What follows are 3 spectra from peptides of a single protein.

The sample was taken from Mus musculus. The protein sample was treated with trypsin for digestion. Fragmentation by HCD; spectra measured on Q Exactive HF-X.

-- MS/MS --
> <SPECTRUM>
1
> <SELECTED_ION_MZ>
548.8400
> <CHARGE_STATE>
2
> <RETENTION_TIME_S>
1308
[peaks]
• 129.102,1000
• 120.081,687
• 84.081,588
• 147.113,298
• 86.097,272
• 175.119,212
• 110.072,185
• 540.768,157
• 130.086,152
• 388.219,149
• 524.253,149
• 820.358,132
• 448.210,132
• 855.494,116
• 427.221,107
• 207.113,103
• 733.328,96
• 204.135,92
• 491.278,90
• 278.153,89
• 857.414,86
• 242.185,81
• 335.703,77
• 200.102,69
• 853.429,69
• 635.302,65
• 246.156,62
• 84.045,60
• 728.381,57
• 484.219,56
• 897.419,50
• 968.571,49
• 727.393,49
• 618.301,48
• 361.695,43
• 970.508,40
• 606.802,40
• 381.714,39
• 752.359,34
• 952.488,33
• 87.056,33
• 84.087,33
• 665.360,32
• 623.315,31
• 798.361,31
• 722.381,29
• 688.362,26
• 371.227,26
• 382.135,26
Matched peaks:
- 147.113: y1 +K
- 204.135: y2 +G
- 388.219: y4 +PS
- 727.393: y7 +EPL
- 855.494: y8 +K
- 968.571: y9 +L
- 242.185: b2 +KL
- 129.102: y1-H2O
- 130.086: y1-NH3
- 84.045: immonium E-H2O
- 84.081: immonium K-NH3
- 86.097: immonium L/I
Likeliest peptide: KLKEPLPSGK
Probability: 0.99
Apparently also in the isolation window: KIEHDVVMK, 2+, precursor 549.80. Ions: y2 278.153, b3 371.227, b5 623.315, b6 722.381, y6 728.381, y7 857.414, b8 952.488, y8 970.508

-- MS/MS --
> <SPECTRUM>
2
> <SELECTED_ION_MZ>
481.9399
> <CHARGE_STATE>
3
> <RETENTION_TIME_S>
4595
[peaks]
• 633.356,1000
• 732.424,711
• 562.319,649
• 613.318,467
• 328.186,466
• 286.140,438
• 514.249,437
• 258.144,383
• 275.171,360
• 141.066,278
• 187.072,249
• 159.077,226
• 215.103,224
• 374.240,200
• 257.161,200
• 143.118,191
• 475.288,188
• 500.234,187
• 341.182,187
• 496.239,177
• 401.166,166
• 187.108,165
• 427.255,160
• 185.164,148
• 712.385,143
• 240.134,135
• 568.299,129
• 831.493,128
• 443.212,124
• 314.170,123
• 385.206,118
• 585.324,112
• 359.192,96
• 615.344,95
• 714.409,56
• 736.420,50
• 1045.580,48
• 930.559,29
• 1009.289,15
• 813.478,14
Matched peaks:
- 275.171: y2 +QK
- 374.240: y3 +V
- 475.288: y4 +T
- 562.319: y5 +S
- 633.356: y6 +A
- 732.424: y7 +V
- 831.493: y8 +V
- 930.559: y9 +V
- 1045.580: y10 +D
- 187.072: b2 +AD
- 286.140: b3 +V
- 514.249: b5 +LD
- 613.318: b6 +V
- 712.385: b7 +V
- 257.161: y2-H2O
- 615.344: y6-H2O
- 714.409: y7-H2O
- 813.478: y8-H2O
- 496.239: b5-H2O
- 159.077: a2
- 258.144: a3
- 585.324: a6
- 187.108: int DV-CO
- 215.103: int DV
- 314.170: int DVV
- 328.186: int DVL
- 359.192: int VAST
- 427.255: int VLDV
- 443.212: int DVLD
Likeliest peptide: ADVLDVVVASTVQK
Probability: 0.99

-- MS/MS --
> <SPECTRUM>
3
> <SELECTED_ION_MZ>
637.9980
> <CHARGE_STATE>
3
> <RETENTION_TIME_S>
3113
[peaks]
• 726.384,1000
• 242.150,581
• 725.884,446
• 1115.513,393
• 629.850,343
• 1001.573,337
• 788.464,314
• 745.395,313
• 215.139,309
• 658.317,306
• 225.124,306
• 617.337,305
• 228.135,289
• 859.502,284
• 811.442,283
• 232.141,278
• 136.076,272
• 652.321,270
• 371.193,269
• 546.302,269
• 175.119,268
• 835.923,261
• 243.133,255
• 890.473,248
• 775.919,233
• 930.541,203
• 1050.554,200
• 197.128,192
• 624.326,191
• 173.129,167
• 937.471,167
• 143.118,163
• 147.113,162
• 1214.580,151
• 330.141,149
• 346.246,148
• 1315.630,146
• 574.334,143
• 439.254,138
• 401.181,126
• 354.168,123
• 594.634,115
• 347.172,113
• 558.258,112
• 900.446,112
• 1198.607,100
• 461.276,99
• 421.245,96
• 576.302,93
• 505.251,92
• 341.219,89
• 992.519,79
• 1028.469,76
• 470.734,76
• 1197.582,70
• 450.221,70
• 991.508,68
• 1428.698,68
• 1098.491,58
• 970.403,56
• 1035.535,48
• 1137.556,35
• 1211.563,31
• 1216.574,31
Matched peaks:
- 147.113: y1 +K
- 346.246: y3 +KA
- 461.276: y4 +D
- 576.302: y5 +D
- 450.221: y7 2+ +HW
- 1115.513: y9 +SE
- 558.258: y9 2+
- 1214.580: y10 +V
- 1315.630: y11 +T
- 658.317: y11 2+
- 835.923: y14 2+ +ELL
- 242.150: b2 +LQ
- 371.193: b3 +E
- 1098.491: y9-NH3
- 225.124: b2-NH3
- 354.168: b3-NH3
Likeliest peptide: LQELLTVSEHWDDKAK
Probability: 0.99
Apparently also in the isolation window: QFAAATIQTIGR, 2+, precursor 638.85. Ions: y1 175.119, y2 232.141, b3 347.172, y5 574.334, y7 788.464, y8 859.502, y9 930.541, y10 1001.573

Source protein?
Lysine-specific demethylase 5B (Kdm5b, Q80Y84).